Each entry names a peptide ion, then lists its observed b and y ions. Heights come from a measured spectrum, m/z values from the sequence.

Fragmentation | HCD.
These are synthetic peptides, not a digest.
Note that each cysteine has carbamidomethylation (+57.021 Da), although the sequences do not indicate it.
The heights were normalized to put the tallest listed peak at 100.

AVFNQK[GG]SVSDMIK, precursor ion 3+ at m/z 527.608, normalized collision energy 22
m=1021.535 h=1 [y8]
m=889.453 h=1 [b7]
m=779.397 h=17 [y7]
m=755.390 h=3 [y12++]
m=705.856 h=100 [y11++]
m=692.365 h=9 [y6]
m=632.322 h=12 [y10++]
m=593.296 h=17 [y5]
m=575.300 h=4 [y9++]
m=560.283 h=3 [b5]
m=511.271 h=4 [y8++]
m=506.264 h=2 [y4]
m=445.230 h=1 [b7++]
m=432.224 h=1 [b4]
m=401.714 h=4 [b6++]
m=318.181 h=2 [b3]
m=171.113 h=18 [b2]
m=147.113 h=3 [y1]

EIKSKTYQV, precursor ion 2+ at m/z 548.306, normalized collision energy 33
m=978.525 h=6 [b8]
m=966.562 h=1 [y8]
m=853.478 h=100 [y7]
m=850.467 h=9 [b7]
m=725.383 h=80 [y6]
m=687.404 h=4 [b6]
m=638.351 h=17 [y5]
m=586.356 h=4 [b5]
m=510.256 h=3 [y4]
m=489.766 h=43 [b8++]
m=483.785 h=14 [y8++]
m=458.261 h=20 [b4]
m=427.243 h=39 [y7++]
m=409.208 h=7 [y3]
m=371.229 h=4 [b3]
m=246.145 h=28 [y2]
m=243.134 h=13 [b2]
m=118.086 h=15 [y1]

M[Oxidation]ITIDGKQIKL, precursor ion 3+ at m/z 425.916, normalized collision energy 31
m=914.567 h=7 [y8]
m=801.483 h=55 [y7]
m=686.456 h=15 [y6]
m=508.311 h=52 [y9++]
m=501.340 h=26 [y4]
m=457.787 h=19 [y8++]
m=401.245 h=45 [y7++]
m=373.281 h=8 [y3]
m=362.174 h=8 [b3]
m=343.732 h=95 [y6++]
m=261.127 h=46 [b2]
m=260.197 h=45 [y2]
m=187.144 h=100 [y3++]
m=132.102 h=61 [y1]